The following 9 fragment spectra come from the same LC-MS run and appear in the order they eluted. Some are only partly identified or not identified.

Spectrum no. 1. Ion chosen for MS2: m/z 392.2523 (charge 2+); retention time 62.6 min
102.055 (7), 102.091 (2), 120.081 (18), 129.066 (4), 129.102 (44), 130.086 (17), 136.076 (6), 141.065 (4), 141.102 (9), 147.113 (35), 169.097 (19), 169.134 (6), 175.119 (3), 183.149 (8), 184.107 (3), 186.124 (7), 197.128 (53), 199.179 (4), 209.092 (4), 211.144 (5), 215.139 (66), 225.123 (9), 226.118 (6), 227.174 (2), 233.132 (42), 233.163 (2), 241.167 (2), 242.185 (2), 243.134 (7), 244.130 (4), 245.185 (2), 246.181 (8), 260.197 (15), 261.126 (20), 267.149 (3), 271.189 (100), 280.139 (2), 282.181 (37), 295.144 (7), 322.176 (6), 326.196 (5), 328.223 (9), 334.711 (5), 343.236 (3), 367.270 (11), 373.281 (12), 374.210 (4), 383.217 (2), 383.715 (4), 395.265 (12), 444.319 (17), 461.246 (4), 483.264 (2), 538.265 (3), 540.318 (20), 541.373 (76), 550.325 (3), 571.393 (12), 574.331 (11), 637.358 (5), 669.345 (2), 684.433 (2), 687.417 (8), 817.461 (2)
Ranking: none found
Neutral mass: 782.490 Da

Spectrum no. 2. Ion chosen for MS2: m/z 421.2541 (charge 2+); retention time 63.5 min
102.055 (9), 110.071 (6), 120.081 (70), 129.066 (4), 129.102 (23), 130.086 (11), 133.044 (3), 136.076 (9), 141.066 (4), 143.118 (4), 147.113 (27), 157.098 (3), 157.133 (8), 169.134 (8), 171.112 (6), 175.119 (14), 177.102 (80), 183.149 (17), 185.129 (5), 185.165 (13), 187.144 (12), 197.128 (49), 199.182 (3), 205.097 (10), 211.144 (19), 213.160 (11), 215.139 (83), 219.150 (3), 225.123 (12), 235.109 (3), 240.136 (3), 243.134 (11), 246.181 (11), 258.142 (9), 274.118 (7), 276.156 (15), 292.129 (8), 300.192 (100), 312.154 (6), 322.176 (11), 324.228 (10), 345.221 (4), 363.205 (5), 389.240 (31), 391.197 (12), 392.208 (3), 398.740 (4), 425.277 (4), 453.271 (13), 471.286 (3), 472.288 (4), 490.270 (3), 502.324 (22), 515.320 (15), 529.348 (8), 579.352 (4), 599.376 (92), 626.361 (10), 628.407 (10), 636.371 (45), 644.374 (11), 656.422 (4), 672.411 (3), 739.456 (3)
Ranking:
  ELPLLEK: 90%
Neutral mass: 840.494 Da
Peak labels: 147.11 y(1); 276.16 y(2); 389.24 y(3); 502.32 y(4); 599.38 y(5); 300.19 y(5)(2+); 243.13 b(2); 453.27 b(4); 129.10 y(1)-H2O; 130.09 y(1)-NH3; 258.14 y(2)-H2O; 225.12 b(2)-H2O; 322.18 b(3)-H2O; 102.06 a(1); 215.14 a(2); 425.28 a(4); 183.15 int(LP-CO); 211.14 int(LP); 324.23 int(LPL)

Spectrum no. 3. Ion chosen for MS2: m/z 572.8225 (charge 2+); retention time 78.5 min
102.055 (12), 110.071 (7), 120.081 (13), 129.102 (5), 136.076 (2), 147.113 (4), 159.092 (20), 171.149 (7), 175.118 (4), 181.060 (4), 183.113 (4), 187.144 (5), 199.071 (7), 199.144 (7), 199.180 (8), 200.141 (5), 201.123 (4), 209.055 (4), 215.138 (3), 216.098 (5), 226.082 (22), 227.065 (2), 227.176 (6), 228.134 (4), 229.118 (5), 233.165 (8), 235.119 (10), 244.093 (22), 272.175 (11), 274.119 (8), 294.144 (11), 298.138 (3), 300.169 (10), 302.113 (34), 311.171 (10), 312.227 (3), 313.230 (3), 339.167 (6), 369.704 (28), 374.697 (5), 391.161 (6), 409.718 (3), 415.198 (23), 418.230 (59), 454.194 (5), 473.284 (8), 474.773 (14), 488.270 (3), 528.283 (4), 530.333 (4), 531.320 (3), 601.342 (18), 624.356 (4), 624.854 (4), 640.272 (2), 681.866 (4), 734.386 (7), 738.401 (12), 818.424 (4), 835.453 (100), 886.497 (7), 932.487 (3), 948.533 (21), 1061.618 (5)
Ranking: no reliable match
Neutral mass: 1143.630 Da

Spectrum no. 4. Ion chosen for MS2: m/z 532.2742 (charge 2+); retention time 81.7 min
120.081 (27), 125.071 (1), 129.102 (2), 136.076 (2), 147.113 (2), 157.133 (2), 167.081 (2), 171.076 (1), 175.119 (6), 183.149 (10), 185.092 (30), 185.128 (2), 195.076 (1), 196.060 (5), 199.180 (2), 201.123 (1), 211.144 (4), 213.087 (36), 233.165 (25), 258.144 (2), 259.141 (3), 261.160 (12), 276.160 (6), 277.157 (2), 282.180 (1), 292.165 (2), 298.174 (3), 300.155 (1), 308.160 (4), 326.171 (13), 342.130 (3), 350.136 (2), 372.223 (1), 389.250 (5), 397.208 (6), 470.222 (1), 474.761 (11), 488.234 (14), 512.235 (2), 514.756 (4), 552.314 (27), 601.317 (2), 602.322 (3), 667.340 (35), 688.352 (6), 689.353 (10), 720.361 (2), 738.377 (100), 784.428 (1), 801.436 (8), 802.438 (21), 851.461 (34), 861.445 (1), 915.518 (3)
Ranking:
  (ac)-KPEDYITR: 50%
  K(ac)PEDYITR: 10%
Neutral mass: 1062.534 Da
Peak labels (best match): 175.12 y(1); 389.25 y(3); 552.31 y(4); 667.34 y(5); 397.21 b(3); 512.24 b(4); 259.14 y(2)-NH3; 372.22 y(3)-NH3; 136.08 immonium Y
Likely also present: FLLSLPDEK (2+, m/z 531.30): 147.11 y(1); 261.16 b(2); 488.23 y(4); 601.32 y(5); 688.35 y(6); 801.44 y(7)

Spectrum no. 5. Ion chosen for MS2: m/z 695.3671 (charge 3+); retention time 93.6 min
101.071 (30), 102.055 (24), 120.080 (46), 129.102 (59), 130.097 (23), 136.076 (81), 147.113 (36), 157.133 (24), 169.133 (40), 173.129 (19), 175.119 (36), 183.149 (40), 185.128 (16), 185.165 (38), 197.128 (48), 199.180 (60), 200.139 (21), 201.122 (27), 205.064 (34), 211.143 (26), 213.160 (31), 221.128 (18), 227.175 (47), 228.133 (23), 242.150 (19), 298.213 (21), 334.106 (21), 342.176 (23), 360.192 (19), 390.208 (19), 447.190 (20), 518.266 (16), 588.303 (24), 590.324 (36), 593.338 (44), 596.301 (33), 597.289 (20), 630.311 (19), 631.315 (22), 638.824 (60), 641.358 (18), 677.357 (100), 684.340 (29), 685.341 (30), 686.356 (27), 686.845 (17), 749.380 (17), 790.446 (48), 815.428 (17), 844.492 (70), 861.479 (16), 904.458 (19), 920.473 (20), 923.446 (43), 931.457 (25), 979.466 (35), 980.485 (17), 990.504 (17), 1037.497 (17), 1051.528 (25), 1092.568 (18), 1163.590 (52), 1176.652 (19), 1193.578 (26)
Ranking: none found
Neutral mass: 2083.079 Da

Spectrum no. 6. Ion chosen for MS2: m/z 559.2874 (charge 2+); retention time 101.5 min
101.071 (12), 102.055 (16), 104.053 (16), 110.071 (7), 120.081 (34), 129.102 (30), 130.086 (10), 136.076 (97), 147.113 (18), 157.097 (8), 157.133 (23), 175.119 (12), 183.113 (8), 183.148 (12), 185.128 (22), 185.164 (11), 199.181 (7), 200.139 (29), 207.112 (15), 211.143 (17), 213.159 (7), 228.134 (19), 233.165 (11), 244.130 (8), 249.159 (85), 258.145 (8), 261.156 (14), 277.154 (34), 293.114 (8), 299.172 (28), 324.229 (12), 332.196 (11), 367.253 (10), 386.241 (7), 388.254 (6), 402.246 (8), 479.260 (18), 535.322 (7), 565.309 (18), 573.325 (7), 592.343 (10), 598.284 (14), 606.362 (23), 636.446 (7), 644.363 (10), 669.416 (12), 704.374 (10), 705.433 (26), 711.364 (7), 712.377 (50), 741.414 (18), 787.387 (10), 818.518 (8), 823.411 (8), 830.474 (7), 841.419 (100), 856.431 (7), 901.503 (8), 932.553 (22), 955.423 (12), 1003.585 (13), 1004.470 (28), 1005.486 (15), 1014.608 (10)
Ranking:
  LYEFYQVR: 95%
Neutral mass: 1116.560 Da
Peak labels: 175.12 y(1); 402.25 y(3); 565.31 y(4); 712.38 y(5); 841.42 y(6); 277.15 b(2); 823.41 y(6)-H2O; 249.16 a(2); 200.14 int(QV-CO); 228.13 int(QV); 293.11 int(YE); 101.07 immonium Q; 102.06 immonium E; 120.08 immonium F; 136.08 immonium Y
Likely also present: IANLVAFLQK (2+, m/z 558.84): 147.11 y(1); 185.13 b(2); 299.17 b(3); 388.25 y(3); 535.32 y(4); 606.36 y(5); 705.43 y(6); 818.52 y(7); 932.55 y(8)

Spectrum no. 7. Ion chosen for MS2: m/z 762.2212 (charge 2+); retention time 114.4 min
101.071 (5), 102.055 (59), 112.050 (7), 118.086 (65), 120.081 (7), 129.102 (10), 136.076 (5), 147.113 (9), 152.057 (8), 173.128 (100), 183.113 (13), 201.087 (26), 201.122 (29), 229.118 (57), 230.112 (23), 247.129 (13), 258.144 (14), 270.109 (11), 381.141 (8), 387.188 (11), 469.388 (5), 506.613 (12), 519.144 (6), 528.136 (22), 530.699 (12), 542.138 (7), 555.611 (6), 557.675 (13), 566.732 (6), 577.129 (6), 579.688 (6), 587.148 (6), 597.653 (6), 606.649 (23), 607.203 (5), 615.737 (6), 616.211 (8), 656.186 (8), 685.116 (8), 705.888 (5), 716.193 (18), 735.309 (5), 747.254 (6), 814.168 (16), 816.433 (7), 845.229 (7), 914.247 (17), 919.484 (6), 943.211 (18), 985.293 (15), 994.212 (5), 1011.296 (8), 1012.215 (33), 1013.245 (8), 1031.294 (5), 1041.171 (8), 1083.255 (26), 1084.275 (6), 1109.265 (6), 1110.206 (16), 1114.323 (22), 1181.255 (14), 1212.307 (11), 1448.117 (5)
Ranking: not identified
Neutral mass: 1522.428 Da

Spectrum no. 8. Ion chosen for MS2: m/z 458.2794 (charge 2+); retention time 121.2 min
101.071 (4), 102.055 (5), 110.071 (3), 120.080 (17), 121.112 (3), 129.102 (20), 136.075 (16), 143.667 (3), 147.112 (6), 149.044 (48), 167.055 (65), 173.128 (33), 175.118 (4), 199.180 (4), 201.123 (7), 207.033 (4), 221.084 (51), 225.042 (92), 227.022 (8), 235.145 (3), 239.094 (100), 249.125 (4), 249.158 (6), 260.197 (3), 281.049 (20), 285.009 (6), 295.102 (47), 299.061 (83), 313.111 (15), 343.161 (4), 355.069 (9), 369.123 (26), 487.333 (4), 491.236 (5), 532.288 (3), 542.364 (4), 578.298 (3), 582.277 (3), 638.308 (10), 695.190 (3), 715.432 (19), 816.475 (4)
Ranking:
  SIDINLLK: 60%
Neutral mass: 914.544 Da
Peak labels: 147.11 y(1); 260.20 y(2); 715.43 y(6); 201.12 b(2); 129.10 y(1)-H2O; 173.13 a(2)

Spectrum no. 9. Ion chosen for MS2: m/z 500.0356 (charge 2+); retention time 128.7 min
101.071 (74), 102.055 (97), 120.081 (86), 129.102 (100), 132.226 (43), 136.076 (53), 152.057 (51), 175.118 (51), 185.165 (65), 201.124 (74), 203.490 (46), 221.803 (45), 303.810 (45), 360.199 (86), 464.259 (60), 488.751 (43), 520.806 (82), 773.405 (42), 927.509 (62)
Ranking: no confident match
Neutral mass: 998.057 Da

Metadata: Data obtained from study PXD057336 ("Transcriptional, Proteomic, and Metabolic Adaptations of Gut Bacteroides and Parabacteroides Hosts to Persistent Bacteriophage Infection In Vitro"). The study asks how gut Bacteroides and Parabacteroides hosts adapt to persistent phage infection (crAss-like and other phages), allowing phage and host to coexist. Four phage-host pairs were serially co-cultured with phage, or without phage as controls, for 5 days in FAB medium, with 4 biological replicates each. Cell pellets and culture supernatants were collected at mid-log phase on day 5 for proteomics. The digest was prepared with trypsin. MS/MS on Orbitrap Exploris 480, fragmentation by HCD.